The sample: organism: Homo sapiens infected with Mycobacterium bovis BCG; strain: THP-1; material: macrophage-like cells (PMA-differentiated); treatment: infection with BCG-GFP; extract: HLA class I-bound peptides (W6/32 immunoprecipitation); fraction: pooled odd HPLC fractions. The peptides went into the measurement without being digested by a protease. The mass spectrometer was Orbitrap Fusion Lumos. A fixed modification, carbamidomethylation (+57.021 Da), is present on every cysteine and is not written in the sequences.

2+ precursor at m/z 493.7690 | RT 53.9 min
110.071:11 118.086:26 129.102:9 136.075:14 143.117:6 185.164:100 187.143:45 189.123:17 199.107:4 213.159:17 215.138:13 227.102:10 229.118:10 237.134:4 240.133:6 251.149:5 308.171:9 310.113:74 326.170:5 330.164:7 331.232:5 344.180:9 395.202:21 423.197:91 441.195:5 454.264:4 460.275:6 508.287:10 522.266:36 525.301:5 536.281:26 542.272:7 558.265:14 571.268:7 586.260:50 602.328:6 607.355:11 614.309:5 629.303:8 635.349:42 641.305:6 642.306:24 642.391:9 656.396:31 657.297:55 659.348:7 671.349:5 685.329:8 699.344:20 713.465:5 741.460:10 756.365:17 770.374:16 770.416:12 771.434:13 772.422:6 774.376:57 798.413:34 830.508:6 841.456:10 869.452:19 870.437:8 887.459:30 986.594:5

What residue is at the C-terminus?
It is valine (V).

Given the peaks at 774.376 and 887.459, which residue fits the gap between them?
Gap: 113.083 | Match: leucine or isoleucine (L/I) | Residue mass: 113.084

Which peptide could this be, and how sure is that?
1. VIDGHIYAV (prob. 0.99)

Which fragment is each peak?
185.164	a2
423.197	int(IDGH)
310.113	int(DGH)
774.376	y7
635.349	b6
522.266	b5
798.413	b7
887.459	y8
118.086	y1
869.452	b8
213.159	b2
189.123	y2
756.365	y7-H2O
136.075	immonium Y
770.416	a7
607.355	a6
110.071	immonium H
841.456	a8
308.171	int(GHI)
659.348	y6
602.328	y5

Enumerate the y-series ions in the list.
y1, y2, y5, y6, y7 and y8.

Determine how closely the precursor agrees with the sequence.
The m/z should be 493.7689 in theory, so the error is +0.2 ppm.

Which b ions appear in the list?
b2, b5, b6, b7 and b8.

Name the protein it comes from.
Kelch-like ECH-associated protein 1 (KEAP1, Q14145, Homo sapiens), residues 420 to 428.